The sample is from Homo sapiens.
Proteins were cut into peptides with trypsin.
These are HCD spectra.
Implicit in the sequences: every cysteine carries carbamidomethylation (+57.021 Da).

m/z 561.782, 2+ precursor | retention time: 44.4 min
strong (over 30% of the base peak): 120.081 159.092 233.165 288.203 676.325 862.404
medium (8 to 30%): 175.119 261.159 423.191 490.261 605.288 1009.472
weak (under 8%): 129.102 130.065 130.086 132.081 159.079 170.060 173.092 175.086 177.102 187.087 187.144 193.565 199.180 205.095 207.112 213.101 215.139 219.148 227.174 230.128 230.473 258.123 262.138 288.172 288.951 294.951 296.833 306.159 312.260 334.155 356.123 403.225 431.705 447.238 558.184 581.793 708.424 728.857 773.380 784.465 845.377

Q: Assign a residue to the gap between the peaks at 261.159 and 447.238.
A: The gap is 186.079, which matches tryptophan (W), residue mass 186.079.

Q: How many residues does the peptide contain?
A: The peptide is 9 residues long.

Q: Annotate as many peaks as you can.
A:
mz,ion
175.119,y1 +R
288.203,y2 +L
403.225,y3 +D
490.261,y4 +S
605.288,y5 +D
676.325,y6 +A
862.404,y7 +W
431.705,y7^2
1009.472,y8 +F
261.159,b2 +LF
447.238,b3 +W
845.377,y7-NH3
423.191,y7-NH3^2
233.165,a2
230.128,int WA-CO
258.123,int WA
306.159,int FW-CO
334.155,int FW
120.081,imm(F)
159.092,imm(W)

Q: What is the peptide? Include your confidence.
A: LFWADSDLR (confident, 99%)